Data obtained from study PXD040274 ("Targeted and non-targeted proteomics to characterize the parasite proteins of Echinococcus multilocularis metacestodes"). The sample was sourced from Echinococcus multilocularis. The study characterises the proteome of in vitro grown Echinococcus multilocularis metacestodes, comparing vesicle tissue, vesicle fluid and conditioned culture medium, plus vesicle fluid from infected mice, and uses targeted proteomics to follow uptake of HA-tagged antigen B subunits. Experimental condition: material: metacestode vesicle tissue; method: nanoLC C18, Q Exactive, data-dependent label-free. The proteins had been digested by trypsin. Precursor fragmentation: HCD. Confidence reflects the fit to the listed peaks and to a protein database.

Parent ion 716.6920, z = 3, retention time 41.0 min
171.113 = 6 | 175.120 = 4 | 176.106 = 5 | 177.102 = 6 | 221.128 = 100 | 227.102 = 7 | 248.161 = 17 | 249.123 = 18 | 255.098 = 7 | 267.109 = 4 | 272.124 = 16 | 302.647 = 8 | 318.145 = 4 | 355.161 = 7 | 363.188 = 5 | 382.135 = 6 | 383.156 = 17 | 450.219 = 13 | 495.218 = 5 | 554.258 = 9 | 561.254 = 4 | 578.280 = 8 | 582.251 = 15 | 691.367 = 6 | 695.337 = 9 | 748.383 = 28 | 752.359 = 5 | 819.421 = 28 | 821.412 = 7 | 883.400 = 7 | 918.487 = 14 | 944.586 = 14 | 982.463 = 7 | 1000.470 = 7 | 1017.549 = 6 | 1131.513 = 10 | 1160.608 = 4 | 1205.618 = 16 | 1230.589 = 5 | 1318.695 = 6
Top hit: TFSIDEHIGMVVAGLQSDTK
Match confidence: 99%
Formula: C93H150N24O32S; Mass error: -1.3 ppm; Intensity explained: 69%; Bonds covered: 13 of 19; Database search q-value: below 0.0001; Neutral mass: 2147.054 Da; Order not fixed by the main ion series: T1-F2, S3-H7, T19-K20
Peak labels: int. IG 171.113 | a2 221.128 | y2 248.161 | b2 249.123 | int. EH 267.109 | b3-H2O 318.145 | y3 363.188 | int. DEH 382.135 | y4 450.219 | int. IDEH 495.218 | y5-NH3 561.254 | y5 578.280 | y6 691.367 | y7 748.383 | y8 819.421 | y9 918.487 | b9-H2O 982.463 | b9 1000.470 | y10 1017.549 | b10 1131.513 | y12 1205.618 | b11 1230.589 | y13 1318.695